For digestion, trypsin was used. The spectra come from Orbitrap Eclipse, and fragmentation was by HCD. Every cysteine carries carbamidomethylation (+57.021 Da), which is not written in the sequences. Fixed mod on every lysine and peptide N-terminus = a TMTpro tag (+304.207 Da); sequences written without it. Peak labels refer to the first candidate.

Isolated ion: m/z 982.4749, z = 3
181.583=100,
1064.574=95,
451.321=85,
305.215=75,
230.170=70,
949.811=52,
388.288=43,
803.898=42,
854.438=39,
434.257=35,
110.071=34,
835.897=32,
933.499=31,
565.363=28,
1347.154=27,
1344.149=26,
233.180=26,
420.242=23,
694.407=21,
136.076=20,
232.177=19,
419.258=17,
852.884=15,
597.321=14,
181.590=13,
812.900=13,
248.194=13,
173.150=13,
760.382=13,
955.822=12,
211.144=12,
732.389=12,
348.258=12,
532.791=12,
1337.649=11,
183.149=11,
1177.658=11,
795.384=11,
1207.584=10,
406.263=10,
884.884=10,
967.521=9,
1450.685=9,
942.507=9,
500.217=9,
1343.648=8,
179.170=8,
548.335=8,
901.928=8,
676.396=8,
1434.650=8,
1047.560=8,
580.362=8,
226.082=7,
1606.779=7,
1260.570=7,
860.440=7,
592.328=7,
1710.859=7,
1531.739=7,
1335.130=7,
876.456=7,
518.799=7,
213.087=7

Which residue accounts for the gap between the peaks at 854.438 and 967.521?
The gap comes to 113.083. The residue that fits is leucine or isoleucine (L/I), residue mass 113.084.

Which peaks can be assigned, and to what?
451.321  y1 +K
565.363  y2 +N
694.407  y3 +E
854.438  y4 +C
967.521  y5 +L
1064.574  y6 +P
532.791  y6^2
1177.658  y7 +I
420.242  b1 +D
884.884  b9^2
548.335  y2-NH3
676.396  y3-H2O
518.799  b4-H3PO4^2
835.897  b9-H3PO4^2
949.811  p-H3PO4^3
500.217  int PLCE
305.215  intact tag

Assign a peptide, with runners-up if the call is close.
{"DKS(ph)DEEM(ox)NDIPLCENK": 0.99}

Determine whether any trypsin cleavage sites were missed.
missed=1; after K2.

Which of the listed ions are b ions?
b1 and b9.

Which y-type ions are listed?
y1, y2, y3, y4, y5, y6 and y7.

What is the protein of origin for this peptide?
Protein kinase domain-containing protein (PF3D7_1112100, Q8IIP2), residues 207 to 222.